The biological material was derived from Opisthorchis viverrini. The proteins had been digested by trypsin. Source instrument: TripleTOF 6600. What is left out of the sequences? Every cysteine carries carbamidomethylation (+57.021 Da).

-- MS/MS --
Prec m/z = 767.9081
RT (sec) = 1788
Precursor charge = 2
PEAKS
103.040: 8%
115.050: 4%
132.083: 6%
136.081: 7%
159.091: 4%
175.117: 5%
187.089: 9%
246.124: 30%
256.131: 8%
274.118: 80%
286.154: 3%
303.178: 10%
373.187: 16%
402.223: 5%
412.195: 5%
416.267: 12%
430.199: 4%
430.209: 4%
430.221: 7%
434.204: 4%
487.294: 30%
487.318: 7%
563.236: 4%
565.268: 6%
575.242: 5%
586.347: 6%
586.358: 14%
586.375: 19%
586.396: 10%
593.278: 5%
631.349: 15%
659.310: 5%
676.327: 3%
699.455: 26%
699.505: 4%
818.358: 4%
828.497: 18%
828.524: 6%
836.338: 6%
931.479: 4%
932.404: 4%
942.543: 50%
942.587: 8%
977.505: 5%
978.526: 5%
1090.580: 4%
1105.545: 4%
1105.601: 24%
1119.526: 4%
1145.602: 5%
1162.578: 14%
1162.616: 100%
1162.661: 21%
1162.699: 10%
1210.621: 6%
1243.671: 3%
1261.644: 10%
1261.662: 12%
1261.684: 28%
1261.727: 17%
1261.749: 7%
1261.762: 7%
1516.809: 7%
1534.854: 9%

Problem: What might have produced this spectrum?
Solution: SWVGYNEIVAIQR (confident, 99%)

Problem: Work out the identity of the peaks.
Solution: 159.091 (W immonium); 175.117 (y1); 246.124 (a2); 274.118 (b2); 286.154 (y2-NH3); 303.178 (y2); 373.187 (b3); 412.195 (b4-H2O); 416.267 (y3); 430.209 (b4); 434.204 (VGYN internal); 487.294 (y4); 586.375 (y5); 593.278 (b5); 631.349 (y11 2+); 699.455 (y6); 818.358 (b7-H2O); 828.497 (y7); 932.404 (b8-NH3); 942.543 (y8); 1105.601 (y9); 1119.526 (b10); 1145.602 (y10-NH3); 1162.616 (y10); 1243.671 (y11-H2O); 1261.684 (y11)

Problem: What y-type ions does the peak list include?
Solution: y1, y2, y3, y4, y5, y6, y7, y8, y9, y10 and y11.

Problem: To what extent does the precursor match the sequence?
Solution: Computed m/z 767.9043, giving +5.0 ppm error.